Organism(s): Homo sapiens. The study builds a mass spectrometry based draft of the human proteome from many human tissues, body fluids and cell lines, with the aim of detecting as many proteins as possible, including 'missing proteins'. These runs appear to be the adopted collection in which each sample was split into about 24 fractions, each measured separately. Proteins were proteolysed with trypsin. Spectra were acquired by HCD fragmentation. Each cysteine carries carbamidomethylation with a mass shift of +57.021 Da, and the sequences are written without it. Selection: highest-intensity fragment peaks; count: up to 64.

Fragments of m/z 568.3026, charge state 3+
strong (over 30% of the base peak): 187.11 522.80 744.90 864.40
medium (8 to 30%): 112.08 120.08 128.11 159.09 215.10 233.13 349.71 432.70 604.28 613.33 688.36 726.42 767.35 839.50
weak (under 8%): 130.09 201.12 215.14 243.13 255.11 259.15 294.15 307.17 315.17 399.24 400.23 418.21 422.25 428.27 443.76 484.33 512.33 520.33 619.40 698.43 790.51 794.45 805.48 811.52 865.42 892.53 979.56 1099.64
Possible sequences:
#1 DVLERLLPYWNER (99%)
Modified residues: none
Error: +1.2 ppm
Share of listed intensity explained: 66%
Bonds covered: 9 of 12
Protein's organism: Homo sapiens
Precursor neutral mass: 1701.886 Da
Explained peaks: immonium W at 159.09, a2+ at 187.11, b2+ at 215.10, int LE-CO at 215.14, int LE at 243.13, b5++ at 307.17, int LER at 399.24, y3+ at 418.21, y6++ at 432.70, y4+ at 604.28, b5+ at 613.33, y10++ at 688.36, b6+ at 726.42, y11++ at 744.90, y5+ at 767.35, y12++ at 794.45, b7+ at 839.50, y6+ at 864.40